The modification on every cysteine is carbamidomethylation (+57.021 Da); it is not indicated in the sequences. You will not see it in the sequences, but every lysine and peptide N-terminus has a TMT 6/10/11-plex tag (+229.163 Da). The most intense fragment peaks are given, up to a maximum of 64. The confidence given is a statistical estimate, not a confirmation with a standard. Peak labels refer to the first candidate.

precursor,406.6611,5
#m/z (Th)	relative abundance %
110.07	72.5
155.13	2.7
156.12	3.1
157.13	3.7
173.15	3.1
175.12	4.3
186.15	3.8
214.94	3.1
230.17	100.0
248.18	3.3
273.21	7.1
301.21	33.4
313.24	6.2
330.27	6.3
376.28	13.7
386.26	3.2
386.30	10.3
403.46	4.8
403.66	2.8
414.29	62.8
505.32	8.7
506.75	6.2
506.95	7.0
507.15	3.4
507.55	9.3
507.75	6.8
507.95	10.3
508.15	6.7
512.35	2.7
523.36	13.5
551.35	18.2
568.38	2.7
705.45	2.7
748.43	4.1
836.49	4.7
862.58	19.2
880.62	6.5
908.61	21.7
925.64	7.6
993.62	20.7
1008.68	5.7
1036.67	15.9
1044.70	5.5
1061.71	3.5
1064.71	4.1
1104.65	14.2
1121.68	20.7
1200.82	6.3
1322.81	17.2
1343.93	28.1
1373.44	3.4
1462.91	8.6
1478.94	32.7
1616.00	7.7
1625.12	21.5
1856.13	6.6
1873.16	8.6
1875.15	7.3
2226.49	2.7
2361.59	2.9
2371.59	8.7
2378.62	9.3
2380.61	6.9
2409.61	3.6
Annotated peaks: {"376.28": "y1 +K", "505.32": "y2 +E", "862.58": "y3 +K", "993.62": "y4 +M", "1121.68": "y5 +Q", "1478.94": "y6 +K", "1616.00": "y7 +H", "301.21": "b1 +A", "414.29": "b2 +L", "551.35": "b3 +H", "908.61": "b4 +K", "1036.67": "b5 +Q", "1104.65": "y5-NH3", "273.21": "a1", "386.30": "a2", "523.36": "a3", "880.62": "a4", "1008.68": "a5", "110.07": "imm(H)", "230.17": "cleaved tag"}
Proposed sequence: ALHKQMKEK
Probability correct: 0.99
Modifications: only the fixed ones
Calculated mass: 2028.2689 Da
Intensity explained: 64%
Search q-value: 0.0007
From protein: Cullin-associated NEDD8-dissociated protein 1 (CAND1, Q86VP6)
Species: Homo sapiens
Order not shown by the fragments: none

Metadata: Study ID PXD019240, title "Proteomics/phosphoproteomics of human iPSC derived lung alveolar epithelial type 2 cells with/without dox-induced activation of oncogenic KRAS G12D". Source organism: Homo sapiens. Sample conditions: strain: iPSC line with NKX2-1 GFP and SFTPC tdTomato reporters; material: iPSC-derived alveolar epithelial type 2 cells; genotype: doxycycline-inducible KRAS G12D in AAVS1; extract: whole proteome; tmt mix: doxycycline vs vehicle. Cleavage enzyme: trypsin. Acquisition instrument: Q Exactive HF-X. Multiply charged fragments may be listed at their singly charged m/z, since the data were charge-deconvoluted.